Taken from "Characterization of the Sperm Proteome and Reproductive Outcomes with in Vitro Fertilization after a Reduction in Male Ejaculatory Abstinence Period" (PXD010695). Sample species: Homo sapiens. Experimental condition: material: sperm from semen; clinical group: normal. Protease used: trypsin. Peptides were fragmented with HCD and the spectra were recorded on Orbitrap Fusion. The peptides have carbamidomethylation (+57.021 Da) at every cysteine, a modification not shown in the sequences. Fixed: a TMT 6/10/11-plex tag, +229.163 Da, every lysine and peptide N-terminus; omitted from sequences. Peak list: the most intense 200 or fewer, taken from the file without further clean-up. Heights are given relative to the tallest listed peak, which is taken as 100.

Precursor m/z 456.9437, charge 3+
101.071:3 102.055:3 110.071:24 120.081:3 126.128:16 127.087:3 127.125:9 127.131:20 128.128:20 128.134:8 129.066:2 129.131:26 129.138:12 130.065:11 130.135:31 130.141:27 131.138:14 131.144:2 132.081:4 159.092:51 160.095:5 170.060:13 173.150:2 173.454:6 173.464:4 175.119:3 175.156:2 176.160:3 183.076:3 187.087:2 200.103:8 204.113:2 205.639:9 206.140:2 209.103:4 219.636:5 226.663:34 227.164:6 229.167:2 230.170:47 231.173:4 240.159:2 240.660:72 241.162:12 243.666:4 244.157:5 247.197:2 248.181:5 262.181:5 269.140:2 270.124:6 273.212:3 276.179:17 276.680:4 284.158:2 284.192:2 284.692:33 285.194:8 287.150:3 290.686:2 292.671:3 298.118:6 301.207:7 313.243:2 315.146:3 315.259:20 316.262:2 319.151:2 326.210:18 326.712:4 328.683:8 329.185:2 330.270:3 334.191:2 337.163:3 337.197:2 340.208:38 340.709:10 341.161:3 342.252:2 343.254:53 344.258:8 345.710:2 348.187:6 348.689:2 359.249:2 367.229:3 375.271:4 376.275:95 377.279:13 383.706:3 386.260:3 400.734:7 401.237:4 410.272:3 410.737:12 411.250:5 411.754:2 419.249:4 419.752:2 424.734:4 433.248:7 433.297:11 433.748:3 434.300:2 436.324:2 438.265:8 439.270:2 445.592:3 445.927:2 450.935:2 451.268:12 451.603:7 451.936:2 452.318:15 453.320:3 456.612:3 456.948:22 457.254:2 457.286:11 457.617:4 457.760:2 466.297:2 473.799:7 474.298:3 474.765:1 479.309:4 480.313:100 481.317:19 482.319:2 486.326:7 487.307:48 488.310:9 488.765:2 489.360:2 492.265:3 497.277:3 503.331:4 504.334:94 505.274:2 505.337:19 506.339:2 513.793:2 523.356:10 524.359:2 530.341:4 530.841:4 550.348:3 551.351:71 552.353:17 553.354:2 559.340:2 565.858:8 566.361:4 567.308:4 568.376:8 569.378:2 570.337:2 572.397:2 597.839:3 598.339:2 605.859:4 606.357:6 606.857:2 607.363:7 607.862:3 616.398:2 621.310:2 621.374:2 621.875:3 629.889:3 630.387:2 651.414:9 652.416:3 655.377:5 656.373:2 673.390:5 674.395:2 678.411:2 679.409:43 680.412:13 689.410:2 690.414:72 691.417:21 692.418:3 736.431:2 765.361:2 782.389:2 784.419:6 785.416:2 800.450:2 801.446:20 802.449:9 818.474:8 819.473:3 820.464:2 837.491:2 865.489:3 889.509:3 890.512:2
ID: IHAQWQK, very high
PTMs: only the fixed ones; Calculated mass: 1367.8079 Da; Precursor mass error: +1.0 ppm; Bond coverage: 6 of 6; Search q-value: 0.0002; Species: Homo sapiens; Precursor neutral mass: 1367.809 Da; Order taken from the database: none
Matched peaks:
y1: 376.275
y2: 504.334
y3: 690.414
y3^2+: 345.710
y4: 818.474
y5: 889.509
y6^2+: 513.793
b1: 343.254
b2: 480.313
b2^2+: 240.660
b3: 551.351
b3^2+: 276.179
b4: 679.409
b4^2+: 340.208
b5: 865.489
b5^2+: 433.248
b6^2+: 497.277
y1-NH3: 359.249
y2-H2O: 486.326
y2-NH3: 487.307
y2-NH3^2+: 244.157
y3-NH3: 673.390
y3-NH3^2+: 337.197
y4-NH3: 801.446
y6-NH3^2+: 505.274
b5-NH3^2+: 424.734
b6-NH3^2+: 488.765
a1: 315.259
a2: 452.318
a3: 523.356
a4: 651.414
a5: 837.491
parent-H2O^3+: 450.935
parent-NH3^3+: 451.268
internal-AQ: 200.103
internal-HA: 209.103
internal-QW-CO: 287.150
internal-QW: 315.146
internal-HAQ: 337.163
Q immonium: 101.071
H immonium: 110.071
W immonium: 159.092
whole tag: 230.170
reporter ion: 126.128
reporter ion: 127.125
reporter ion: 127.131
reporter ion: 128.128
reporter ion: 128.134
reporter ion: 129.131
reporter ion: 129.138
reporter ion: 130.135
reporter ion: 130.141
reporter ion: 131.138
reporter ion: 131.144
W immonium iso1: 160.095
whole tag iso1: 231.173
b2^2+ iso1: 241.162
b3^2+ iso1: 276.680
a1 iso1: 316.262
b4^2+ iso1: 340.709
b1 iso1: 344.258
y1 iso1: 377.279
b5^2+ iso1: 433.748
parent-NH3^3+ iso1: 451.603
parent-NH3^3+ iso2: 451.936
a2 iso1: 453.320
b2 iso1: 481.317
b2 iso2: 482.319
y2-NH3 iso1: 488.310
y2 iso1: 505.337
y2 iso2: 506.339
a3 iso1: 524.359
b3 iso1: 552.353
b3 iso2: 553.354
a4 iso1: 652.416
y3-NH3 iso1: 674.395
b4 iso1: 680.412
y3 iso1: 691.417
y3 iso2: 692.418
y4-NH3 iso1: 802.449
y4 iso1: 819.473
y5 iso1: 890.512